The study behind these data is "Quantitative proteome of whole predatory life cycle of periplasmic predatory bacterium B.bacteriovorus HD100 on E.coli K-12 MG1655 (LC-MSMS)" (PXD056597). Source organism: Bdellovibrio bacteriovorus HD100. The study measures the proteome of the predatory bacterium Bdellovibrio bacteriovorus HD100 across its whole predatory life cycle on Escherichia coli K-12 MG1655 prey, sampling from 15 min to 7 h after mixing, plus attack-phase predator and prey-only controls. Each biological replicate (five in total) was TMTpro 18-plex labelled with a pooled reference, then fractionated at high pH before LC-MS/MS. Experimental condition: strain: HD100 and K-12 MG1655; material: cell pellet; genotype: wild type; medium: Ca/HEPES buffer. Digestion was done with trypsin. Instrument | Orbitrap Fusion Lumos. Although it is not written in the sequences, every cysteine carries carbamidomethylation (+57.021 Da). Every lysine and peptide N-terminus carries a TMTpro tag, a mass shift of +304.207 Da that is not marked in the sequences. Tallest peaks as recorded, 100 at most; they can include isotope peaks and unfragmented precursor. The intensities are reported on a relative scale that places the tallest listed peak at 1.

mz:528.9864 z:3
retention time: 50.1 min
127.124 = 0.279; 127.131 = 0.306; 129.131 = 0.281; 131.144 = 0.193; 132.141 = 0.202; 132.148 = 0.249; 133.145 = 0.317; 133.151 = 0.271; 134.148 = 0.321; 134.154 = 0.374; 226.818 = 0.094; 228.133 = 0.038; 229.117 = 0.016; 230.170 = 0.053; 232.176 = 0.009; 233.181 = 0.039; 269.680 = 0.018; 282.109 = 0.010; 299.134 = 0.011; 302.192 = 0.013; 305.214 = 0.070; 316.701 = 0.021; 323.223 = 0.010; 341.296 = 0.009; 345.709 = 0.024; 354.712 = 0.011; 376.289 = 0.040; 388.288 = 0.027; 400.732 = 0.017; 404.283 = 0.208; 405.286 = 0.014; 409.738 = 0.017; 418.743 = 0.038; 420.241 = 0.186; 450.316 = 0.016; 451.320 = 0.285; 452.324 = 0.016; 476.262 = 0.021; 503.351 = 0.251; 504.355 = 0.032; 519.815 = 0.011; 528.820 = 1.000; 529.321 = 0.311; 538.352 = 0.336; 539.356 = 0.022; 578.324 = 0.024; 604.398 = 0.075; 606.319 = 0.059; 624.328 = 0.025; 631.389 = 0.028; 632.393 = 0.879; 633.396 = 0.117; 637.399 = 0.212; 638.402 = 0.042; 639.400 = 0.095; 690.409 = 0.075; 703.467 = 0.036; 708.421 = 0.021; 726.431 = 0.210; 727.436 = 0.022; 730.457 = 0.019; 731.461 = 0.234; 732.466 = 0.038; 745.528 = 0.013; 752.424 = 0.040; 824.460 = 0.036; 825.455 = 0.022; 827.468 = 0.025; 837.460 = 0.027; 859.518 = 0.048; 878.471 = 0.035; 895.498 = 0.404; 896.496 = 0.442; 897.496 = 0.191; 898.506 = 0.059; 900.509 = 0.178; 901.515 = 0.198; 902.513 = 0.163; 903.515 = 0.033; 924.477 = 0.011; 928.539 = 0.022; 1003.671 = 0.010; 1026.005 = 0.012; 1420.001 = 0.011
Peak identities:
- y1 +K, 451.320
- y2 +S, 538.352
- y2 2+, 269.680
- y3 +T, 639.400
- y4 +S, 726.431
- b1 +V, 404.283
- b2 +V, 503.351
- b3 +E, 632.393
- b4 +V, 731.461
- b5 +Q, 859.518
- y4-H2O, 708.421
- y4-H2O 2+, 354.712
- y5-NH3, 837.460
- y5-H2O 2+, 418.743
- b6-H2O, 928.539
- a1, 376.289
- a3, 604.398
- a4, 703.467
- int. VQ, 228.133
- int. VE, 229.117
- intact tag, 305.214
- reporter, 127.124
- reporter, 127.131
- reporter, 129.131
- reporter, 131.144
- reporter, 132.141
- reporter, 132.148
- reporter, 133.145
- reporter, 133.151
- reporter, 134.148
- reporter, 134.154
- b1 isotope, 405.286
- y1 isotope, 452.324
- b2 isotope, 504.355
- y2 isotope, 539.356
- b3 isotope, 633.396
- y4 isotope, 727.436
- b4 isotope, 732.466
Proposed peptide: VVEVQSTSK [almost certain]
Modified residues: only the fixed ones
Molecular formula: C57[13C]14H123N13[15N]4O22
Theoretical neutral mass: 1583.9380 Da
Matched intensity: 58%
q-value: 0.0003
Organism: Bdellovibrio bacteriovorus